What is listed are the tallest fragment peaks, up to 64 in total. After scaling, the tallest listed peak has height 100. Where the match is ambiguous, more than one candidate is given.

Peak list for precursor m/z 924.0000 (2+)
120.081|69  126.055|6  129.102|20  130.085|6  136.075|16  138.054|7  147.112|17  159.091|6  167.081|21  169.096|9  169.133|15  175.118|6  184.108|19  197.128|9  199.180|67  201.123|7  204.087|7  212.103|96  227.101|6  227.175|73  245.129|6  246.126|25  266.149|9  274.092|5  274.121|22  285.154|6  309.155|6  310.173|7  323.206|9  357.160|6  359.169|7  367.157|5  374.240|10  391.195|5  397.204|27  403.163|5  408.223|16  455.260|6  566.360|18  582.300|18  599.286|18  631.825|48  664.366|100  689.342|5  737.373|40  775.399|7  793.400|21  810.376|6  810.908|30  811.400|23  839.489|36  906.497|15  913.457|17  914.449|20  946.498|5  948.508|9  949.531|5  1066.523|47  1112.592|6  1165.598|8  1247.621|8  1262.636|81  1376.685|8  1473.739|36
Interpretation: LIFPNPVC(+57.02)LEPGISYK
Certainty: 0.90
Intensity explained: 78%; Backbone bonds with an ion: 12 of 15; Measured neutral mass: 1845.985 Da
Fragment annotation:
664.366  y6
212.103  PN internal
1262.636  y11
227.175  b2
120.081  immonium F
199.180  a2
631.825  y11^2
1066.523  y9
737.373  y13^2
1473.739  y13
810.908  y14^2
397.204  y3
246.126  C(+57.02)L-28 internal
274.121  C(+57.02)L internal
793.400  y7
129.102  y1-18
184.108  PN-28 internal
599.286  PVC(+57.02)LE internal
147.112  y1
408.223  PNPV internal
136.075  immonium Y
169.133  PV-28 internal
906.497  y8
374.240  b3
197.128  PV internal
1376.685  y12
1165.598  y10
310.173  y2
775.399  y7-18
201.123  IS internal
359.169  FPN internal
357.160  PVC(+57.02) internal
309.155  PNP internal
130.085  y1-17
227.101  EP internal
245.129  FP internal
403.163  C(+57.02)LE internal

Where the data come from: The sample is from Homo sapiens. Sample conditions: material: urine; clinical group: healthy; extract: protein fraction (ultrafiltration retentate, digested); fraction: fraction 3-5; method: LC-MS/MS, Q Exactive. Which fragmentation method? HCD.